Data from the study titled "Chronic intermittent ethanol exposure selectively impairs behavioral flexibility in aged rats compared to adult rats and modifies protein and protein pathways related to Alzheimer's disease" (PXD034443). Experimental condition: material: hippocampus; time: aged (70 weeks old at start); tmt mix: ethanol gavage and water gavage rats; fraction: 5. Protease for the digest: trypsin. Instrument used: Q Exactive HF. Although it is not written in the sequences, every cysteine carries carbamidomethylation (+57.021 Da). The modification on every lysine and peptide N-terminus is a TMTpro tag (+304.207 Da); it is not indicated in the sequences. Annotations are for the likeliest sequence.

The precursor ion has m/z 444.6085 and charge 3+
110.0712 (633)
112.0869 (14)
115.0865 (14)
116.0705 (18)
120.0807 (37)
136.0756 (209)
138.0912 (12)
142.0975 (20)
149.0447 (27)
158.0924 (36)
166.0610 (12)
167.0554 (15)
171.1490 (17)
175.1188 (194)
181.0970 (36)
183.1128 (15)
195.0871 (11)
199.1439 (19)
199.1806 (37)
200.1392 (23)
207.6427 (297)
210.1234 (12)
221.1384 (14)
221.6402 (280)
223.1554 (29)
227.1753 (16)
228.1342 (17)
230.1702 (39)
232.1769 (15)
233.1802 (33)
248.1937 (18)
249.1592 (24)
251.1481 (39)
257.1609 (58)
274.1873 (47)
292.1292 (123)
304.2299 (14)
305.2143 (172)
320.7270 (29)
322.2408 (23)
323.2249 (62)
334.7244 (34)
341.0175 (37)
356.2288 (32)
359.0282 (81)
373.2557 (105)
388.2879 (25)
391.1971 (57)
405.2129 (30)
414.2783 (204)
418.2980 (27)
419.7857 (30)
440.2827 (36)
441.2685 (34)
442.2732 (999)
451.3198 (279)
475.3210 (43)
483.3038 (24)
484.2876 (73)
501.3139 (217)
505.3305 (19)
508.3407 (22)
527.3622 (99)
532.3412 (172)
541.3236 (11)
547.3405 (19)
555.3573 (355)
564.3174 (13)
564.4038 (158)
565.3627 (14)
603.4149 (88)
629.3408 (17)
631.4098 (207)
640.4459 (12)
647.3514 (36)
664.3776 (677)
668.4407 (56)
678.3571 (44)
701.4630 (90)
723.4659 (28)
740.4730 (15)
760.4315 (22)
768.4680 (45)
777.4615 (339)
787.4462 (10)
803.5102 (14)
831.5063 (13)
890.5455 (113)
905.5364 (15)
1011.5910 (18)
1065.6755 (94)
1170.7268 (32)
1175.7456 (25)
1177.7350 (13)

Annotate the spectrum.
- 175.1188: y1+
- 274.1873: y2+
- 373.2557: y3+
- 501.3139: y4+
- 664.3776: y5+
- 777.4615: y6+
- 890.5455: y7+
- 442.2732: b1+
- 221.6402: b1++
- 555.3573: b2+
- 668.4407: b3+
- 334.7244: b3++
- 831.5063: b4+
- 158.0924: y1-NH3+
- 257.1609: y2-NH3+
- 356.2288: y3-NH3+
- 483.3038: y4-H2O+
- 484.2876: y4-NH3+
- 647.3514: y5-NH3+
- 760.4315: y6-NH3+
- 414.2783: a1+
- 527.3622: a2+
- 640.4459: a3+
- 803.5102: a4+
- 171.1490: internal VV-CO
- 199.1439: internal VV
- 199.1806: internal LL-CO
- 200.1392: internal QV-CO
- 227.1753: internal LL
- 228.1342: internal QV
- 292.1292: internal YQ
- 391.1971: internal YQV
- 405.2129: internal LYQ
- 110.0712: imm H
- 112.0869: imm R-NH3
- 136.0756: imm Y
- 305.2143: tag ion

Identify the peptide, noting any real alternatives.
HLLYQVVR
Match probability: 99%

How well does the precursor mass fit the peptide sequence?
Calc. m/z 444.6088, error -0.7 ppm.